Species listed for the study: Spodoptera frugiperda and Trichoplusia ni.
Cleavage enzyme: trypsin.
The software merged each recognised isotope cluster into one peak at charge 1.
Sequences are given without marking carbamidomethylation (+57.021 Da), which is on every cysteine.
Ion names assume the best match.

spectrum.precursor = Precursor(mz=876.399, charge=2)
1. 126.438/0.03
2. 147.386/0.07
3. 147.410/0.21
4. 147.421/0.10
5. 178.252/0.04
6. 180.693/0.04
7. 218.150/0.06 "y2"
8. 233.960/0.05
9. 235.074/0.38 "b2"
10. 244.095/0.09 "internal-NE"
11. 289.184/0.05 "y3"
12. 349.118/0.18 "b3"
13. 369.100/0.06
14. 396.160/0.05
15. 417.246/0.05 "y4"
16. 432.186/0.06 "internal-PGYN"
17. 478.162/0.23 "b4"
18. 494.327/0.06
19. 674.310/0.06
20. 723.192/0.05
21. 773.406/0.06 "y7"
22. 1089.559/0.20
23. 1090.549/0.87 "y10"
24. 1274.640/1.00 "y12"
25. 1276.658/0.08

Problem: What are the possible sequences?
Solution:
  M[Oxidation]SNEPSPGYNIEQAAK - 0.99

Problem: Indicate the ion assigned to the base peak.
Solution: m/z 1274.640, ion y12, the last 12 residues (PSPGYNIEQAAK), charge 1+.

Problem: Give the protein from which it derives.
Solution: N(6)-L-threonylcarbamoyladenine synthase (LOC113497712, A0A7E5VXZ1, Trichoplusia ni), residues 170 to 185.

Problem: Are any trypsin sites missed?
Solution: No missed cleavages.